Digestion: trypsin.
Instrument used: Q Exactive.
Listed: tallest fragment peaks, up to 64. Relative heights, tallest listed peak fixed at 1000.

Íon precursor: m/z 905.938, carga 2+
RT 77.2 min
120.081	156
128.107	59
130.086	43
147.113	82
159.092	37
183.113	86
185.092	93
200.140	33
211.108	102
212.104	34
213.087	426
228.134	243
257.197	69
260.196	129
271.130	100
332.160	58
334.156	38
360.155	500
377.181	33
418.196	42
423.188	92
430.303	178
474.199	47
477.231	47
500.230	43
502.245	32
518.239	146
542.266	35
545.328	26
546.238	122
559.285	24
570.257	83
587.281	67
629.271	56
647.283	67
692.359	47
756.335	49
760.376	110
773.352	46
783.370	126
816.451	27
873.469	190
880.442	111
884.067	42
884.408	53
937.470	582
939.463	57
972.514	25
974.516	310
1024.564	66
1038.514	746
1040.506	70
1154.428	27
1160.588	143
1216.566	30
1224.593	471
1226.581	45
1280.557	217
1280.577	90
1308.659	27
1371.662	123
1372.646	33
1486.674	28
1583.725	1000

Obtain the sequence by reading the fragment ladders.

From precursor m/z 905.938 and charge 2+, the neutral mass comes to 1809.861 Da.

y ions, from the C-terminus, starting at water plus a proton (19.018):
y1 147.113: +128.095 = K
y2 260.196: +113.083 = L/I
y4 430.303: +170.107 = a gap (could be A + V, or G + L/I, in either order)
y5 545.328: +115.025 = D
y6 692.359: +147.031 = M(+15.99)
y8 880.442: +188.083 = a gap (could be S + T, in either order)
y9 937.470: +57.028 = G
y10 1038.514: +101.044 = T
y11 1224.593: +186.079 = W
y12 1371.662: +147.069 = F
y13 1486.674: +115.012 = D
y14 1583.725: +97.051 = P
Step from the last y ion to MH+: 227.14 = a gap (could be A + R, or K + V, or L/I + N, or Q + V, in either order)

b ladder, read from the N-terminal end, beginning with a proton (1.007):
b2 228.134: +227.127 = a gap (could be A + R, or L/I + N, or Q + V, in either order)
b(n) 587.281: +359.147 = a gap, left open
b(n) 773.352: +186.071 = W

So far the sequence reads <gap 227.127>PDFWTG<gap 188.083>M[+15.9949]D<gap 170.107>LK, with masses in place of the unread parts. Each L may be isoleucine.

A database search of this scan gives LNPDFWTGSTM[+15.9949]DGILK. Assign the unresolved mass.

Gap 227.127 -> LN (227.127)
Gap 188.083 -> ST (188.080)
Gap 170.107 -> GI (170.106)
Whole peptide: calculated 1809.861 Da, measured 1809.861.

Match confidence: confident, 99%
Peak assignments: imm(F) (120.081), y1-NH3 (130.086), y1 (147.113), imm(W) (159.092), internal PD-CO (185.092), a2 (200.140), b2-NH3 (211.108), internal NP (212.104), internal PD (213.087), b2 (228.134), y2 (260.196), internal FW (334.156), internal PDF (360.155), b4-NH3 (423.188), y4 (430.303), internal NPDF (474.199), y5 (545.328), a5 (559.285), b5-NH3 (570.257), b5 (587.281), internal PDFWT (647.283), y6 (692.359), b6-NH3 (756.335), b6 (773.352), y14-H2O²⁺ (783.370), y8-CH4SO (816.451), y9-CH4SO (873.469), y8 (880.442), y9 (937.470), y10-CH4SO (974.516), y10 (1038.514), y11-CH4SO (1160.588), y11 (1224.593), y12 (1371.662), y13 (1486.674), y14 (1583.725)